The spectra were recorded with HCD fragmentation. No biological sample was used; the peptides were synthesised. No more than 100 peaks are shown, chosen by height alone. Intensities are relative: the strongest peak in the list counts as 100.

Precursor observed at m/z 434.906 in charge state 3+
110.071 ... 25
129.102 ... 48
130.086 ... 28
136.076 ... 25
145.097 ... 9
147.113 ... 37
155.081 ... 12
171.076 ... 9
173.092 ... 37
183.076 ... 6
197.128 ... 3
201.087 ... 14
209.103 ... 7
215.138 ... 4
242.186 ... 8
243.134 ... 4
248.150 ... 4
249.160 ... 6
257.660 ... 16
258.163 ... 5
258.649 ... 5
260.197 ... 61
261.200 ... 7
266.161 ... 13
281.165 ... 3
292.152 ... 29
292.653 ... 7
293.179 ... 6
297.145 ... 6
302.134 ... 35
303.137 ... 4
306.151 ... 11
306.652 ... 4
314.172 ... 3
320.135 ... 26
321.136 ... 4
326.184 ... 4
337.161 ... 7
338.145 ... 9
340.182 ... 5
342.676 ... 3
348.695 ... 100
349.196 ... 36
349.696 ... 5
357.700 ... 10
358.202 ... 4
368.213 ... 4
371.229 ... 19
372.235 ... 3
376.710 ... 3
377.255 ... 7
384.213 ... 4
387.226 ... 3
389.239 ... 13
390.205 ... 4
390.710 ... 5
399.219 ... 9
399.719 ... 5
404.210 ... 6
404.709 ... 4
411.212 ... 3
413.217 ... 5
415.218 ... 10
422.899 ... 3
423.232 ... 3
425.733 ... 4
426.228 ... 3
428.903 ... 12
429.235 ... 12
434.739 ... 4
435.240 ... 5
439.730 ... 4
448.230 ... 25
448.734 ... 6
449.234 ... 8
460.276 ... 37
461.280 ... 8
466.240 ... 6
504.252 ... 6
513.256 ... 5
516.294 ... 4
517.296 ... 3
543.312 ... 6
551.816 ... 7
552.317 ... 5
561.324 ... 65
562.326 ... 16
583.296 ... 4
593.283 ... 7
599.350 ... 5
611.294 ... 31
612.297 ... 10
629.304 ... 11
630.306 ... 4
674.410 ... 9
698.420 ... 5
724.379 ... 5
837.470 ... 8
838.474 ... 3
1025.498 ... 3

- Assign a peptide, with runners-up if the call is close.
  EAHKYITAELK (firm)

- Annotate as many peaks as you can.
  147.113 is y1, 260.197 is y2, 389.239 is y3, 460.276 is y4, 561.324 is y5, 281.165 is y5(2+), 674.410 is y6, 837.470 is y7, 551.816 is y9(2+), 368.213 is y9(3+), 201.087 is b2, 338.145 is b3, 466.240 is b4, 629.304 is b5, 129.102 is y1-18, 130.086 is y1-17, 242.186 is y2-18, 371.229 is y3-18, 543.312 is y5-18, 183.076 is b2-18, 320.135 is b3-18, 448.230 is b4-18, 611.294 is b5-18, 306.151 is b5-18(2+), 724.379 is b6-18, 413.217 is b7-18(2+), 1025.498 is b9-18, 513.256 is b9-18(2+), 173.092 is a2, 428.903 is prec-18(3+), 197.128 is internal IT-18, 209.103 is internal AH, 215.138 is internal IT, 243.134 is internal EL, 266.161 is internal HK, 302.134 is internal TAE, 314.172 is internal AEL, 415.218 is internal ITAE, 110.071 is Imm-H, 136.076 is Imm-Y, 261.200 is y2 iso1, 303.137 is internal TAE iso1, 306.652 is b5-18(2+) iso1, 321.136 is b3-18 iso1, 372.235 is y3-18 iso1, 429.235 is prec-18(3+) iso1, 449.234 is b4-18 iso1, 461.280 is y4 iso1, 552.317 is y9(2+) iso1, 562.326 is y5 iso1, 612.297 is b5-18 iso1, 630.306 is b5 iso1, 838.474 is y7 iso1